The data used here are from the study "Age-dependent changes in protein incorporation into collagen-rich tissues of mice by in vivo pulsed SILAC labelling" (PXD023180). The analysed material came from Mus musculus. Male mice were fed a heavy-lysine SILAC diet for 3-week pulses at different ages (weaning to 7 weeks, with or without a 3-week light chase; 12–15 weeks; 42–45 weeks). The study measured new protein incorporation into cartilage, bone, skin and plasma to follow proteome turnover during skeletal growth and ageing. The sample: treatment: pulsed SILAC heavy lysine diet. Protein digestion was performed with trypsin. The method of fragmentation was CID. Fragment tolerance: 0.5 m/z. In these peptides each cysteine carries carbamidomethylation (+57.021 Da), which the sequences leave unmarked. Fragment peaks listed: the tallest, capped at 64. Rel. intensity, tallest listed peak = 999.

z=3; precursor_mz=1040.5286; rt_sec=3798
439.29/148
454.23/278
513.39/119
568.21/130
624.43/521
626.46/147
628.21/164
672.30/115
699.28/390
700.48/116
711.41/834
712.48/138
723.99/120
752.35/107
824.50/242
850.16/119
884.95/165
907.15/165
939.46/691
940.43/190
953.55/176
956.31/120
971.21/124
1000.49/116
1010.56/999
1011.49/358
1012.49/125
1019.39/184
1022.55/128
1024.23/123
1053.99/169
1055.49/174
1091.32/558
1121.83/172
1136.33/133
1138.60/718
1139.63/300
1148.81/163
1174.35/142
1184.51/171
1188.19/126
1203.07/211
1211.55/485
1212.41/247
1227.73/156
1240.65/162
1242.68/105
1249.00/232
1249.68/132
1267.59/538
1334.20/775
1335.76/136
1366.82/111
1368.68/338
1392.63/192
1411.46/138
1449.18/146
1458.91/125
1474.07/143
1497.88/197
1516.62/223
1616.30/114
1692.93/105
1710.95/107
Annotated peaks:
454.23,y4
624.43,y6
711.41,y7
824.50,y8
939.46,y9
1010.56,y10
1138.60,y11
1267.59,y12
1368.68,y13
1211.55,y22^2
699.28,b6
1242.68,b11
1055.49,b18^2
1091.32,b19^2
1148.81,b20^2
1249.00,b22^2
1449.18,b26^2
1249.68,y12-H2O
568.21,b5-H2O
712.48,y7 M+1
940.43,y9 M+1
1011.49,y10 M+1
1139.63,y11 M+1
Putative peptide: LEEDVLPEM[Oxidation]GIK[Label:13C(6)]EVFTEQADLSGITEAK[Label:13C(6)], weak, 60%; alternatively LEEDVLP[Oxidation]EMGIK[Label:13C(6)]EVFTEQADLSGITEAK[Label:13C(6)], very weak, 25%
Neutral mass: 3118.564 Da